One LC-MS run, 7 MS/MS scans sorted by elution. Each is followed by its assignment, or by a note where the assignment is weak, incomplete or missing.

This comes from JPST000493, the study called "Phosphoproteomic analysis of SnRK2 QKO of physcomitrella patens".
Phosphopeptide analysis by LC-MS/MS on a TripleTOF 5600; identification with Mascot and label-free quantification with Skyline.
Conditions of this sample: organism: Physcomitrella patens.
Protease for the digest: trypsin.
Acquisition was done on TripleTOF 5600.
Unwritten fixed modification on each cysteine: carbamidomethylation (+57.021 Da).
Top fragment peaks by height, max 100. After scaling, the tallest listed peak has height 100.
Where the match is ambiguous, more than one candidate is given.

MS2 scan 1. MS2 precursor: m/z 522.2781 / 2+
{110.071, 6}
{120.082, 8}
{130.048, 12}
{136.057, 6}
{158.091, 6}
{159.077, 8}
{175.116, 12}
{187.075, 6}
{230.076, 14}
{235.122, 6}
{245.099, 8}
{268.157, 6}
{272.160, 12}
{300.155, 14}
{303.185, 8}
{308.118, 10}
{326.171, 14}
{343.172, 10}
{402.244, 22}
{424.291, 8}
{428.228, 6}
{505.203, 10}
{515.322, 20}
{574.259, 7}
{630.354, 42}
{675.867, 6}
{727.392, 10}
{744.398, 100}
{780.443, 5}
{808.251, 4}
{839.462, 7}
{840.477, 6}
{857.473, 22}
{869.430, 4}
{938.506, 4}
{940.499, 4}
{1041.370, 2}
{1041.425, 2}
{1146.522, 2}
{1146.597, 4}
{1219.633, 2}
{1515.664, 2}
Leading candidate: DAINDIVQR
Assignment confidence: almost certain
Molecular formula: C43H74N14O16
Bonds covered: 6 of 8
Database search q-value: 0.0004
Fragment ions: {"y1": 175.116, "y3": 402.244, "y4": 515.322, "y5": 630.354, "y6": 744.398, "y7": 857.473, "b2": 187.075, "b3": 300.155, "b8": 869.430, "y1-NH3": 158.091, "y7-H2O": 839.462, "a2": 159.077, "a3": 272.160, "internal ND": 230.076}

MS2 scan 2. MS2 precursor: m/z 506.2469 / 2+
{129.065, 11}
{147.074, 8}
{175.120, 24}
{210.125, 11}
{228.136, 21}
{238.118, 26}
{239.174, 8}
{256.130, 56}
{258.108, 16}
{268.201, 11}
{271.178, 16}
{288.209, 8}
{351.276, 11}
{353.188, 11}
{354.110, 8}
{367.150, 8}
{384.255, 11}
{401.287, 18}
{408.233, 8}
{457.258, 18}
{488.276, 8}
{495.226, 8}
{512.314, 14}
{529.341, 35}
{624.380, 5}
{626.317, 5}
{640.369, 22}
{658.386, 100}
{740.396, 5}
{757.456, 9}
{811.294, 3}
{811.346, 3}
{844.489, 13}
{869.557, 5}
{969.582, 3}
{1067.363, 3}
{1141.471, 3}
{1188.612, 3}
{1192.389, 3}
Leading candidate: S(ph)SVEQLLR
Assignment confidence: highly likely
Alternatives: SS(ph)VEQLLR [less likely]
Localization is not certain.
Molecular formula: C39H71N12O17P
Bonds covered: 6 of 7
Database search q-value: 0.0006
Fragment ions (best match): {"y1": 175.120, "y3": 401.287, "y4": 529.341, "y5": 658.386, "y6": 757.456, "y7": 844.489, "b3": 354.110, "y2-NH3": 271.178, "y3-NH3": 384.255, "y4-NH3": 512.314, "y5-H2O": 640.369, "b3-H3PO4": 256.130, "b6-H3PO4": 626.317, "precursor-H3PO4++": 457.258, "internal EQ": 258.108}

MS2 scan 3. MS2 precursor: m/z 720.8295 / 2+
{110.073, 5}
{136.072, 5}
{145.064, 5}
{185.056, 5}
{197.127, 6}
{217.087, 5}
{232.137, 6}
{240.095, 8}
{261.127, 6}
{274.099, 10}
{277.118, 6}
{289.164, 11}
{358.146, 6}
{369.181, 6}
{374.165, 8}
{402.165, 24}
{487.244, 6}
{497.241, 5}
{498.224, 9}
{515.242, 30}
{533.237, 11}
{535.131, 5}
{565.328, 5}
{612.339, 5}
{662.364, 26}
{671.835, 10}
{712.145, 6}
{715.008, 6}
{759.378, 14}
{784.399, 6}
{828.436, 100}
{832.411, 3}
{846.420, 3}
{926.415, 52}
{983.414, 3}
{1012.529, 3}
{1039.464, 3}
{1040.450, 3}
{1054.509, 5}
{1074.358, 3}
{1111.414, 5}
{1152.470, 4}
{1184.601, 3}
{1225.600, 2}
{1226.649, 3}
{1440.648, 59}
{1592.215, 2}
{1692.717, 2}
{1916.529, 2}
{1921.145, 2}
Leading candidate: SGEQLPS(ph)PYLGGR
Assignment confidence: almost certain
Molecular formula: C59H94N17O23P
Bonds covered: 6 of 12
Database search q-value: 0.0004
Fragment ions: {"y2": 232.137, "y3": 289.164, "y6": 662.364, "y8": 926.415, "b3": 274.099, "b4": 402.165, "b5": 515.242, "y8-H3PO4": 828.436, "b5-H2O": 497.241, "b5-NH3": 498.224, "b10-H3PO4": 1054.509, "a4": 374.165, "precursor-H3PO4++": 671.835, "precursor": 1440.648}

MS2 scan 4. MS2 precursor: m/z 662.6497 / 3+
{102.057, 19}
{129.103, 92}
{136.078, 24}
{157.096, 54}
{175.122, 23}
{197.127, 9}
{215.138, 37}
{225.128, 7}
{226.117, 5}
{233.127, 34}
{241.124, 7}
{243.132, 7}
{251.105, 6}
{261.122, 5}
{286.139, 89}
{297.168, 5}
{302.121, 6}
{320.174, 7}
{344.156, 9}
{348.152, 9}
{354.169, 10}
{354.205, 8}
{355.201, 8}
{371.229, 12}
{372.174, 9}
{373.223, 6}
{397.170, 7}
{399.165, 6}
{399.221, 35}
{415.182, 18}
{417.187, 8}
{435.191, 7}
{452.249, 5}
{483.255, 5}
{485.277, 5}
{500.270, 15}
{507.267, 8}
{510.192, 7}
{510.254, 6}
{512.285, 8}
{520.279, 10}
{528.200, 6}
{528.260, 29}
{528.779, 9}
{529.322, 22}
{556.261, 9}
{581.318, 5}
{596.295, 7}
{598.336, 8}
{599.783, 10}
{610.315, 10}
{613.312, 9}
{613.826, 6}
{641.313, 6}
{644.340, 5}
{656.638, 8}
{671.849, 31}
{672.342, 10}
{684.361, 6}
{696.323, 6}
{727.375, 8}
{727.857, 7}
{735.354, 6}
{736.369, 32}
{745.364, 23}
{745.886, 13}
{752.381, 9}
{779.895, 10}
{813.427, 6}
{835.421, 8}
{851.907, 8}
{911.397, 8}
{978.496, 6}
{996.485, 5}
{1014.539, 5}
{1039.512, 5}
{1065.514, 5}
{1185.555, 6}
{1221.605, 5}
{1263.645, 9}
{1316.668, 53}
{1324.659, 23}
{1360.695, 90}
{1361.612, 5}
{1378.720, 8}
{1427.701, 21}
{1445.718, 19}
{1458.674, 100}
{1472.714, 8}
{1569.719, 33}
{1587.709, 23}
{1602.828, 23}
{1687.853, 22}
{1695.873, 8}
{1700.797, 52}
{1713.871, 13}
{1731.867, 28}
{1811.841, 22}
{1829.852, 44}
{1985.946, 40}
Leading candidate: GVEIEPYSSLNTS(ph)PTRR
Assignment confidence: highly likely
Molecular formula: C81H133N24O32P
Bonds covered: 11 of 16
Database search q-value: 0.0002
Fragment ions: {"y1": 175.122, "y4": 529.322, "y5": 696.323, "y7": 911.397, "y9++": 556.261, "y10++": 599.783, "y11": 1361.612, "y12": 1458.674, "y13": 1587.709, "y14": 1700.797, "y15": 1829.852, "b2": 157.096, "b3": 286.139, "b4": 399.221, "b5": 528.260, "b16": 1811.841, "y4-NH3": 512.285, "y5-H3PO4": 598.336, "y7-H3PO4": 813.427, "y11-H3PO4": 1263.645, "y12-H3PO4": 1360.695, "y13-H2O": 1569.719, "y13-H3PO4++": 745.364, "y14-H3PO4": 1602.828, "y15-H3PO4": 1731.867, "b5-H2O": 510.254, "b16-H3PO4": 1713.871, "a2": 129.103, "a4": 371.229, "a5": 500.270, "precursor-H2O+++": 656.638, "internal EI-CO": 215.138, "internal PY-CO": 233.127, "internal EI": 243.132, "internal PY": 261.122, "internal PYS": 348.152, "internal EIE": 372.174, "imm(Y)": 136.078}

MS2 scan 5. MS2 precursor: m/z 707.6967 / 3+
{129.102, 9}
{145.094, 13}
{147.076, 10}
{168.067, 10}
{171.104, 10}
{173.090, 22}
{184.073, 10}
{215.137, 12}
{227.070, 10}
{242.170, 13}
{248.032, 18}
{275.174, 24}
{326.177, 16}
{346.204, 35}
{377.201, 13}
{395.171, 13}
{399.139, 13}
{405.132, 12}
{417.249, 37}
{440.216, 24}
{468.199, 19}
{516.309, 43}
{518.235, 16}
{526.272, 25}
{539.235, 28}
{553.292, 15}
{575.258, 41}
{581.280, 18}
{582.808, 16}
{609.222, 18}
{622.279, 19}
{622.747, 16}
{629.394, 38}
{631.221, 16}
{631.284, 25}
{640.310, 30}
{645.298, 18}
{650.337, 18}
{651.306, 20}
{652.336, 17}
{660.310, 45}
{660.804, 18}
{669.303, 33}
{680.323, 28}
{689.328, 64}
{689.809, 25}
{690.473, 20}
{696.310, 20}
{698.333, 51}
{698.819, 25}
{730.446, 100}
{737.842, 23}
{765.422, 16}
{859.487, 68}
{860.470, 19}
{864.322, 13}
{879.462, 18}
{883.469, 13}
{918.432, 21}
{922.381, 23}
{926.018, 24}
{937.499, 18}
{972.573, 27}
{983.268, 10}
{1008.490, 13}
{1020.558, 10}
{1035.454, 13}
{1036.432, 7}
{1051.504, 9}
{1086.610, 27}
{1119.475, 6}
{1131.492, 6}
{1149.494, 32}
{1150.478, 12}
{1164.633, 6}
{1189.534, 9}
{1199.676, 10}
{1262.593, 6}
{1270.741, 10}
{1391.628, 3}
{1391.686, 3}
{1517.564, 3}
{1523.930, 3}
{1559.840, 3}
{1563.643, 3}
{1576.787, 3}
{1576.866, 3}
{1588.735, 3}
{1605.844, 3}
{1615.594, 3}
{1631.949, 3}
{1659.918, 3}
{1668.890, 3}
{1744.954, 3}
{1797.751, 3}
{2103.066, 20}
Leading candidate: TAIS(ph)GFGHALNIETLVAAAGK
Assignment confidence: almost certain
Molecular formula: C91H150N25O31P
Bonds covered: 13 of 20
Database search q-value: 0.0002
Fragment ions: {"y3": 275.174, "y4": 346.204, "y5": 417.249, "y6": 516.309, "y7": 629.394, "y8": 730.446, "y9": 859.487, "y10": 972.573, "y11": 1086.610, "y12": 1199.676, "y13": 1270.741, "y17": 1668.890, "b2": 173.090, "b9": 922.381, "b10": 1035.454, "b10++": 518.235, "b11": 1149.494, "b11++": 575.258, "b12": 1262.593, "b13": 1391.628, "b13++": 696.310, "y1-H2O": 129.102, "y19-H3PO4++": 926.018, "b10-H3PO4": 937.499, "b11-H2O": 1131.492, "b11-H3PO4++": 526.272, "b12-H3PO4": 1164.633, "b12-H3PO4++": 582.808, "b14-H2O++": 737.842, "b15-NH3": 1588.735, "a2": 145.094, "internal TL": 215.137}

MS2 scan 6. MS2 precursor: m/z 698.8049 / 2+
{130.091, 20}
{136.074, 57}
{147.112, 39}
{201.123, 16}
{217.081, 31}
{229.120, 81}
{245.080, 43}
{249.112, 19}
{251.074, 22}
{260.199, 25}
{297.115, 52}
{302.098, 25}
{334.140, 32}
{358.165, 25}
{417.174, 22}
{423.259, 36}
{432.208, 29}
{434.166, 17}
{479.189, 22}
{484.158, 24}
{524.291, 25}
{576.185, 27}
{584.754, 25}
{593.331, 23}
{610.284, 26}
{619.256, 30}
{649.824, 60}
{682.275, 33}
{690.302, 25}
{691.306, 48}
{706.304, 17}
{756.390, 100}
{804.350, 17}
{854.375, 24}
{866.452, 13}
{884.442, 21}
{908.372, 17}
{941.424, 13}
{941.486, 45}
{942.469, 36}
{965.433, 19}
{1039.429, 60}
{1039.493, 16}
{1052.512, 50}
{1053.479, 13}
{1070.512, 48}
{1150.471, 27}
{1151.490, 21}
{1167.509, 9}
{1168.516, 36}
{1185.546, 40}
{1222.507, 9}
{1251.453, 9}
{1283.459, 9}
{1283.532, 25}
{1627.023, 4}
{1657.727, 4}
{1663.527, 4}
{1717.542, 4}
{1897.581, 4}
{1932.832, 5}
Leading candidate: LDEGQYS(ph)TYIK
Assignment confidence: more likely than not
Alternatives: LDEGQYST(ph)YIK [less likely]
Localization is not certain.
Fragment ions (best match): {"y1": 147.112, "y2": 260.199, "y3": 423.259, "y5": 691.306, "y6": 854.375, "y8": 1039.429, "y9": 1168.516, "y9++": 584.754, "y10": 1283.532, "b2": 229.120, "b3": 358.165, "b6": 706.304, "y5-H3PO4": 593.331, "y6-H3PO4": 756.390, "y7-H3PO4": 884.442, "y8-H3PO4": 941.486, "y9-H3PO4": 1070.512, "y9-H2O": 1150.471, "y9-NH3": 1151.490, "y10-H3PO4": 1185.546, "a2": 201.123, "precursor-H3PO4++": 649.824, "precursor-NH3++": 690.302, "internal DE-CO": 217.081, "internal DE": 245.080, "internal DEG": 302.098, "imm(Y)": 136.074}

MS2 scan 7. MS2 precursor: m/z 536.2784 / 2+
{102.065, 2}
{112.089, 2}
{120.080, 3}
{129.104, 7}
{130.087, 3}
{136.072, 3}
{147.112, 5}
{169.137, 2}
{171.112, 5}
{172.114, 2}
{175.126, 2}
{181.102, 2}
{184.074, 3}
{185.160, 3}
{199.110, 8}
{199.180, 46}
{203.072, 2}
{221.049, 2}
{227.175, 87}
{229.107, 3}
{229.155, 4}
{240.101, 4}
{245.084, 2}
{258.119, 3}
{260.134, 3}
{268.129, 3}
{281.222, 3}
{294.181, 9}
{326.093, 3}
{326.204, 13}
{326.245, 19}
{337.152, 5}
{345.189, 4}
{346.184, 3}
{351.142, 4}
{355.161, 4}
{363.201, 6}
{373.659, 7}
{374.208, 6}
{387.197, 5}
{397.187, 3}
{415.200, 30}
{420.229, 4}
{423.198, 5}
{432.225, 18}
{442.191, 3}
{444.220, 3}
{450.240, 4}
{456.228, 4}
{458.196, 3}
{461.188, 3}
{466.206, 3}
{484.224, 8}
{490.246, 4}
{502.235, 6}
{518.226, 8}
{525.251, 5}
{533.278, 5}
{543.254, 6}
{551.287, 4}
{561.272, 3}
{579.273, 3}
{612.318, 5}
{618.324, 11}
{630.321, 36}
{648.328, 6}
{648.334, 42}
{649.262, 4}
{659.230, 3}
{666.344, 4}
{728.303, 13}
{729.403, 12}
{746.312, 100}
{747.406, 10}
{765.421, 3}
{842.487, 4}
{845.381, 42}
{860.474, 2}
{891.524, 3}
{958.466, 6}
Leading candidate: ILVPTSS(ph)FK
Assignment confidence: highly likely
Alternatives: ILVPTS(ph)SFK [less likely]
Localization is not certain.
Molecular formula: C47H79N10O16P
Bonds covered: 7 of 8
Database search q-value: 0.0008
Fragment ions (best match): {"y1": 147.112, "y2": 294.181, "y3": 461.188, "y5": 649.262, "y6": 746.312, "y6++": 373.659, "y7": 845.381, "y7++": 423.198, "y8": 958.466, "b2": 227.175, "b3": 326.245, "y1-H2O": 129.104, "y1-NH3": 130.087, "y3-H3PO4": 363.201, "y4-H3PO4": 450.240, "y5-H3PO4": 551.287, "y6-H3PO4": 648.334, "y6-H2O": 728.303, "y7-H3PO4": 747.406, "y7-H3PO4++": 374.208, "y8-H3PO4": 860.474, "a2": 199.180, "internal PT-CO": 171.112, "internal PT": 199.110, "imm(F)": 120.080}